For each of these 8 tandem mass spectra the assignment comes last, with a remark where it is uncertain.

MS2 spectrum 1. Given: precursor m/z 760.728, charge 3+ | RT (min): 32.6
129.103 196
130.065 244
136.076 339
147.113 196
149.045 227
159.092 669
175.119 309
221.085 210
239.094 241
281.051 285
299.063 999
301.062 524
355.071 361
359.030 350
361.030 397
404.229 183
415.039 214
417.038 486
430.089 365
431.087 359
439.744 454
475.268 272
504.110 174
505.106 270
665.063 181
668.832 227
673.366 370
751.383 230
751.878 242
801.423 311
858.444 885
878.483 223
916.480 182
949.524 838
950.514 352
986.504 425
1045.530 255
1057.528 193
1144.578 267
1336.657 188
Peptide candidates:
- RPPSVQAAAAWSAQGGAGLEAGAR via the M+1 peak (probable, 90%)
Annotation: 159.092 (immonium W); 175.119 (y(1)); 404.229 (b(8)++); 439.744 (b(9)++); 475.268 (b(10)++); 673.366 (y(7)); 801.423 (y(9)); 858.444 (y(10)); 878.483 (b(9)); 949.524 (b(10)); 986.504 (y(11)); 1057.528 (y(12)); 1144.578 (y(13))

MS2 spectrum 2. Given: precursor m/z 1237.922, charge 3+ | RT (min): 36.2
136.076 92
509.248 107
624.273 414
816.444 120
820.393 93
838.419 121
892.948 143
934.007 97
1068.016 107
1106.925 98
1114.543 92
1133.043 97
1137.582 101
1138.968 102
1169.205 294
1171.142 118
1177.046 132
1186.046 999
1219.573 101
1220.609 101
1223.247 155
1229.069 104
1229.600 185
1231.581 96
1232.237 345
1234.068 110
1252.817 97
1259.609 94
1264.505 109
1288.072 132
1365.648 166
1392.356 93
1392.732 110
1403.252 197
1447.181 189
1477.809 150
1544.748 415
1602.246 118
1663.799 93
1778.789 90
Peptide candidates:
- VSAGGHDPVYAAAC[+57.0215]NVATADFNRN[+0.9840]DGQLLHNTQAR (unlikely, 25%)
- VSAGGHDPVYAAAC[+57.0215]NVATADFN[+0.9840]RNDGQLLHNTQAR (unlikely, 20%)
Annotation for the leading candidate: 136.076 (immonium Y); 509.248 (b(6)); 624.273 (b(7)); 820.393 (b(9)); 892.948 (y(15)++); 1232.237 (precursor-NH3+++); 1288.072 (b(25)++); 1544.748 (y(28)++); 1602.246 (y(29)++)

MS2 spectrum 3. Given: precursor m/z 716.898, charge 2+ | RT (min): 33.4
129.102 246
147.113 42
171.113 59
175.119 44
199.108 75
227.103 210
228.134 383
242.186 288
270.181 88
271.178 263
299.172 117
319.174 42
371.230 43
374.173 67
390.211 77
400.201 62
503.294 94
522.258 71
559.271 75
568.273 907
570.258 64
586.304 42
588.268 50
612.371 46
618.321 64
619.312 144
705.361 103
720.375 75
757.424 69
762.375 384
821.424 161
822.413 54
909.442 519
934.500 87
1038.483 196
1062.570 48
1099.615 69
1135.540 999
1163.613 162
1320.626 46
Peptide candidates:
- [+57.0215]-VITQLTGGLAGM[+15.9949]AK (possible, 40%)
Annotation: 129.102 (a(1)); 147.113 (y(1)); 242.186 (a(2)); 270.181 (b(2)); 371.230 (b(3)); 612.371 (b(5)); 720.375 (y(8)); 757.424 (y(9)-CH4SO); 821.424 (y(9)); 934.500 (y(10)); 1062.570 (y(11)); 1099.615 (y(12)-CH4SO); 1163.613 (y(12))

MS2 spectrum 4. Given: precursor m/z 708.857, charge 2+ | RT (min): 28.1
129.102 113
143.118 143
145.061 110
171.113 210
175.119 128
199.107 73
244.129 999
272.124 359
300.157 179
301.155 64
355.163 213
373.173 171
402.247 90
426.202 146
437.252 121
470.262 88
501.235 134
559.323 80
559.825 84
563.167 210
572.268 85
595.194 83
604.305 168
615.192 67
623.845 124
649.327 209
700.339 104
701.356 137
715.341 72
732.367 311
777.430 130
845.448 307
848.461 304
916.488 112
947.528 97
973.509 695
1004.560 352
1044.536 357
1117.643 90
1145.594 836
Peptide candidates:
- [+57.0215]-DVTAGAIQSDLNR (likely, 65%)
- D[+57.0215]VTAGAIQSDLNR (unlikely, 10%)
Annotation for the leading candidate: 145.061 (a(1)); 175.119 (y(1)); 244.129 (a(2)); 272.124 (b(2)); 355.163 (b(3)-H2O); 373.173 (b(3)); 402.247 (y(3)); 426.202 (b(4)-H2O); 501.235 (b(5)); 572.268 (b(6)); 604.305 (y(5)); 700.339 (precursor-NH3++); 715.341 (y(6)-NH3); 732.367 (y(6)); 845.448 (y(7)); 916.488 (y(8)); 973.509 (y(9)); 1044.536 (y(10)); 1145.594 (y(11))

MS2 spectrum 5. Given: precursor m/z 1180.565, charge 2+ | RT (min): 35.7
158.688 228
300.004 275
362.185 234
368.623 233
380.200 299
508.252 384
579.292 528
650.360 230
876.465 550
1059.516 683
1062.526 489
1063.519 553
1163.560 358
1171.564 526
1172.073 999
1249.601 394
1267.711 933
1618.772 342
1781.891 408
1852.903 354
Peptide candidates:
- EIHQAYQ[+0.9840]QLADGEPEASFAVR (possible, 50%)
- EIHQAYQQ[+0.9840]LADGEPEASFAVR (unlikely, 35%)
Annotation for the leading candidate: 362.185 (b(3)-H2O); 380.200 (b(3)); 508.252 (b(4)); 579.292 (b(5)); 650.360 (y(6)); 876.465 (y(8)); 1059.516 (y(19)++); 1062.526 (y(10)); 1171.564 (precursor-H2O++); 1172.073 (precursor-NH3++); 1618.772 (y(15)); 1852.903 (y(17))

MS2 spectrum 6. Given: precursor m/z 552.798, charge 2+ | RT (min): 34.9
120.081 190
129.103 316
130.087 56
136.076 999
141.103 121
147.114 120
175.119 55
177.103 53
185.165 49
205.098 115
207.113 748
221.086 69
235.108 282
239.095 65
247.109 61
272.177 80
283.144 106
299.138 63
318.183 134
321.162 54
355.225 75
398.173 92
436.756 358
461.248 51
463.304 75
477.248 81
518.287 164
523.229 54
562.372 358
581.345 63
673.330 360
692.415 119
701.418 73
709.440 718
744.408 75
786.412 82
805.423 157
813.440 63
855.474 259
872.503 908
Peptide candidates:
- GFILPDTQGR via the M+1 peak (probable, 90%)
Annotation: 120.081 (immonium F); 175.119 (y(1)); 177.103 (a(2)); 205.098 (b(2)); 318.183 (b(3)); 461.248 (y(4)); 673.330 (y(6)); 786.412 (y(7))

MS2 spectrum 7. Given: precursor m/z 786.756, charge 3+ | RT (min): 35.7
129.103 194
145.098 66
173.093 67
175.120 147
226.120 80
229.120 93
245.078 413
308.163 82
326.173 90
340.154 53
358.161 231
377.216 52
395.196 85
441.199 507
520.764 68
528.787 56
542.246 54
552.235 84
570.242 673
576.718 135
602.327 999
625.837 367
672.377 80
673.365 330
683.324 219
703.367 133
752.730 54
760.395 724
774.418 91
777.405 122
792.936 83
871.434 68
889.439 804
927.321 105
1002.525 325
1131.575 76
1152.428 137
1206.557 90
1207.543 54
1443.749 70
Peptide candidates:
- RALPLGSPAVVGAEHEALGDTAAR (possible, 60%)
Annotation: 175.120 (y(1)); 520.764 (y(10)++); 774.418 (y(8)); 792.936 (b(16)++)

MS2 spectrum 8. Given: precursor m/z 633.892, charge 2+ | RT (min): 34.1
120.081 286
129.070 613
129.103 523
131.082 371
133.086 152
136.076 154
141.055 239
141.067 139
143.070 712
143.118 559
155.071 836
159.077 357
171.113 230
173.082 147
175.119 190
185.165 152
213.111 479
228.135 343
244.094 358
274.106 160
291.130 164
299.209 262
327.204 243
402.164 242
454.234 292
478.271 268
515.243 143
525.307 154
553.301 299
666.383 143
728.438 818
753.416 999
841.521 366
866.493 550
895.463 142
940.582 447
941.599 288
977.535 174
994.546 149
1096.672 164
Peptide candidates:
- AVGVVLPELK[+57.0215]GK (unlikely, 30%)
- AVGVVLPE[+57.0215]LKGK (unlikely, 10%)
Annotation for the leading candidate: 129.103 (y(1)-H2O); 143.118 (a(2)); 171.113 (b(2)); 228.135 (b(3)); 299.209 (a(4)); 327.204 (b(4)); 525.307 (internal PELK[+57.0215]); 728.438 (y(6)); 841.521 (y(7)); 940.582 (y(8)); 1096.672 (y(10))

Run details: Protein cleavage by trypsin. The measurements used LTQ Orbitrap Elite as the mass spectrometer and HCD for fragmentation.